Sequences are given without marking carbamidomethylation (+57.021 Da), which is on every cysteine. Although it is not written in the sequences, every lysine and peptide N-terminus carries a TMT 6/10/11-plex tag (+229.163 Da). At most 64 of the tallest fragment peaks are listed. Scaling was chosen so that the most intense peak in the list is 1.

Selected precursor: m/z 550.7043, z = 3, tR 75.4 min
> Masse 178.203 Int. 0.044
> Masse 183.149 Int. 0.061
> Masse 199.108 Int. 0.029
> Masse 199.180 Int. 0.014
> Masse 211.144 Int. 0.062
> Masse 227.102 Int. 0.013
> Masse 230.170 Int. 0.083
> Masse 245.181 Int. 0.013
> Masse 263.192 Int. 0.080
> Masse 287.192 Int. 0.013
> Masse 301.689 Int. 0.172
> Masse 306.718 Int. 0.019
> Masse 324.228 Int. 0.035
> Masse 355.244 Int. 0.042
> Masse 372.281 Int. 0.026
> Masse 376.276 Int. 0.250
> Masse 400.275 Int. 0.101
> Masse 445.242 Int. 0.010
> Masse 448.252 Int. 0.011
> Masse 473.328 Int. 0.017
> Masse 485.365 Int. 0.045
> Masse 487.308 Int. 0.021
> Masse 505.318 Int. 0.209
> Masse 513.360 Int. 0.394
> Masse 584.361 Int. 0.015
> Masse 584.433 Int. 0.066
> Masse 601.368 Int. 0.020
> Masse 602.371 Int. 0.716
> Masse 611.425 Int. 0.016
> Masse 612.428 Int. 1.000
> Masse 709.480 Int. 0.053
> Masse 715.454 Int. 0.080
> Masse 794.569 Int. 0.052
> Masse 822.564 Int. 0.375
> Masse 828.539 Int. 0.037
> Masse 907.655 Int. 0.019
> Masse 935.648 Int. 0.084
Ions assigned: 376.276 y_1; 505.318 y_2; 602.371 y_3; 301.689 y_3++; 715.454 y_4; 828.539 y_5; 287.192 b_1; 400.275 b_2; 513.360 b_3; 612.428 b_4; 709.480 b_5; 822.564 b_6; 935.648 b_7; 487.308 y_2-H2O; 584.361 y_3-H2O; 372.281 a_2; 485.365 a_3; 584.433 a_4; 794.569 a_6; 907.655 a_7; 183.149 int. PI-CO; 199.108 int. PE-CO; 211.144 int. PI; 227.102 int. PE; 324.228 int. PIL; 230.170 cleaved tag
Suggested sequence: GLLVPILLPEK (prob. 99%)
Mods: only the fixed ones | Chemical formula: C74[13C]8H142N14[15N]2O18 | Precursor error: +0.8 ppm | Share of listed intensity explained: 93% | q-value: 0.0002 | Protein: Mannose-P-dolichol utilization defect 1 protein (Mpdu1, Q9R0Q9) | Position in protein: 11-21 | Organism: Mus musculus | Residues whose order the peaks leave open: none

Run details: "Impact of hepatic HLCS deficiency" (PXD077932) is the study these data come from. The sample originates from Mus musculus. Liver lysed in 8 M urea/TEAB, digested with LysC and trypsin, TMT 10-plex labelled, basic pH reverse-phase fractionation into 24 fractions, each run 2 h on Easy nLC 1200 with Orbitrap Fusion Lumos, HCD MS2. Sample conditions: run type: fraction series; material: liver; genotype: Hlcs floxed; time: 24 h fasted; tmt mix: eGFP-injected control and iCre-injected Hlcs liver knockout; fraction: 24. Digestion protease: trypsin. Mass spectrometer Orbitrap Fusion Lumos, fragmentation HCD.